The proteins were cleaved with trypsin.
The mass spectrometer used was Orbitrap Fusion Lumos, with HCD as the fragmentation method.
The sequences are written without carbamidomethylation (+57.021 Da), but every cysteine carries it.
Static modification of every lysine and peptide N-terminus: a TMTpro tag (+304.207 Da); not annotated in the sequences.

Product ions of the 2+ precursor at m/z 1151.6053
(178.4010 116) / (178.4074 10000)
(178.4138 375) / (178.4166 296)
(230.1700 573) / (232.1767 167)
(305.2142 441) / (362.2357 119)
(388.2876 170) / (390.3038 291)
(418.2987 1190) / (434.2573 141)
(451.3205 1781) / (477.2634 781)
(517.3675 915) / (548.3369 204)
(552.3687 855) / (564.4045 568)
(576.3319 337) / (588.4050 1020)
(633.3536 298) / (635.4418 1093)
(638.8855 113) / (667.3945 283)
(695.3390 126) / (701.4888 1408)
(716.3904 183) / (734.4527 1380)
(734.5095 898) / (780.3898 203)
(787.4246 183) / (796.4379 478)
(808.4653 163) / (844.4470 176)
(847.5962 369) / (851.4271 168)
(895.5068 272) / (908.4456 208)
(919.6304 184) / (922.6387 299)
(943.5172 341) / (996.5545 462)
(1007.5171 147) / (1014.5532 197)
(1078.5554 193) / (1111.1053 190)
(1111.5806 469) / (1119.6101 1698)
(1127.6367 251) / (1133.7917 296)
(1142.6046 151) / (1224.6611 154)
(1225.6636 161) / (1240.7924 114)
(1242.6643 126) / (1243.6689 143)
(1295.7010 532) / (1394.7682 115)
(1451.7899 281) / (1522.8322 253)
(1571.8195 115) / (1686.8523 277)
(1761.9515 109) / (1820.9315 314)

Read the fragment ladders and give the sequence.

The precursor, m/z 1151.6053 with charge state 2+, has neutral mass 2301.196 Da.

y ions read from the C-terminal end; the starting point is water plus a proton (19.018):
y1 451.3205: +432.3027 = K(+304.21)
y2 552.3687: +101.0482 = T
y3 667.3945: +115.0258 = D
y4 796.4379: +129.0434 = E
y5 895.5068: +99.0689 = V
y6 996.5545: +101.0477 = T
y7 1111.5806: +115.0261 = D
y8 1224.6611: +113.0805 = L/I
y9 1295.7010: +71.0399 = A
y10 1394.7682: +99.0672 = V
y11 1451.7899: +57.0217 = G
y12 1522.8322: +71.0423 = A
From the final y ion to the whole peptide (MH+): 779.37 = an unresolved gap

From the N-terminus, the b series, with one proton (1.007) as its origin:
b1 362.2357: +361.2284 = G with the terminal +304.21
b2 477.2634: +115.0277 = D
b3 576.3319: +99.0685 = V
b4 633.3536: +57.0217 = G
b5 780.3898: +147.0362 = M(+15.99)
b6 851.4271: +71.0373 = A
b7 908.4456: +57.0185 = G
b8 1007.5171: +99.0715 = V
b9 1078.5554: +71.0383 = A

The peptide GDVGM[Oxidation]AGVAIDTVEDTK is the match, with a theoretical mass of 2301.202 Da. The mass differences alone cannot distinguish L from I.

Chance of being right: 0.99
Peaks accounted for:
451.32	y1
552.37	y2
667.39	y3
796.44	y4
895.51	y5
996.55	y6
1111.58	y7
1224.66	y8
1295.70	y9
1394.77	y10
1451.79	y11
1522.83	y12
362.24	b1
477.26	b2
576.33	b3
633.35	b4
780.39	b5
851.43	b6
908.45	b7
1007.52	b8
1078.56	b9
1761.95	y15-CH4SO
716.39	b5-CH4SO
787.42	b6-CH4SO
844.45	b7-CH4SO
943.52	b8-CH4SO
1014.55	b9-CH4SO
1127.64	b10-CH4SO
1242.66	b11-CH4SO
1571.82	b14-CH4SO
1686.85	b15-CH4SO
548.34	a3
1119.61	precursor-CH4SO^2
1142.60	precursor-H2O^2
305.21	whole tag
1225.66	y8 13C
1243.67	b11-CH4SO 13C